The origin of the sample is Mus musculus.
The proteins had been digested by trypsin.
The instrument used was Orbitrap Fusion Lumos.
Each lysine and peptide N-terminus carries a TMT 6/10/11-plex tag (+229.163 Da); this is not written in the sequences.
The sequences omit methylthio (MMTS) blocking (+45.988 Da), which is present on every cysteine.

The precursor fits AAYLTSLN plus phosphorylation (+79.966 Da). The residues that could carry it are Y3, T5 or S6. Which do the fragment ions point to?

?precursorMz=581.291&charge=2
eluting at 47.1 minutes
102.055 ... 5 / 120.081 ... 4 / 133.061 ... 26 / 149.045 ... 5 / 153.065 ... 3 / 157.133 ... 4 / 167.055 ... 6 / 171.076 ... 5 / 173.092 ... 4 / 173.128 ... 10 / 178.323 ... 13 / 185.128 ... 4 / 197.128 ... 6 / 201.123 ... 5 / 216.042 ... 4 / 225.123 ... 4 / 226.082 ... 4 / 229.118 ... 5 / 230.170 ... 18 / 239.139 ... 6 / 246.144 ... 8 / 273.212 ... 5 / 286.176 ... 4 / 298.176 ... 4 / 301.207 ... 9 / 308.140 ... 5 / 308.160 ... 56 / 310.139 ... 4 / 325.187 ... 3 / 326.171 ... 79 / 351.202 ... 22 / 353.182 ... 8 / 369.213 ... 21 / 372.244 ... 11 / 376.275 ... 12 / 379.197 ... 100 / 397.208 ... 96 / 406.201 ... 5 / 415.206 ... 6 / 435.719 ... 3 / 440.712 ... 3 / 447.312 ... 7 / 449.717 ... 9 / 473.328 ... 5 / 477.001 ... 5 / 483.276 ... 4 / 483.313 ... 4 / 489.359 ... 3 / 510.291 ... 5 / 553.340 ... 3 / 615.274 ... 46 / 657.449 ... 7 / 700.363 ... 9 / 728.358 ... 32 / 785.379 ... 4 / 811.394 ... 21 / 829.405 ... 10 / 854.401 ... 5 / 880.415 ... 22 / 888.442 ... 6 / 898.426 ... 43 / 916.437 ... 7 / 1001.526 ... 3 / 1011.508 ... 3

Agreement with b3 at 615.274 and b4 at 728.358 is found for Y3 but not for T5. Judged by b3 at 615.274, b4 at 728.358 and b5 at 829.405, the fit is to Y3 and not to S6. Assigned site Y3: AAY[Phospho]LTSLN.

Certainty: very high
Identified fragments: 133.061 is y1, 246.144 is y2, 301.207 is b1, 372.244 is b2, 615.274 is b3, 728.358 is b4, 829.405 is b5, 916.437 is b6, 229.118 is y2-NH3, 811.394 is b5-H2O, 898.426 is b6-H2O, 1011.508 is b7-H2O, 273.212 is a1, 700.363 is a4, 888.442 is a6, 216.042 is Imm-Y(ph), 230.170 is tag ion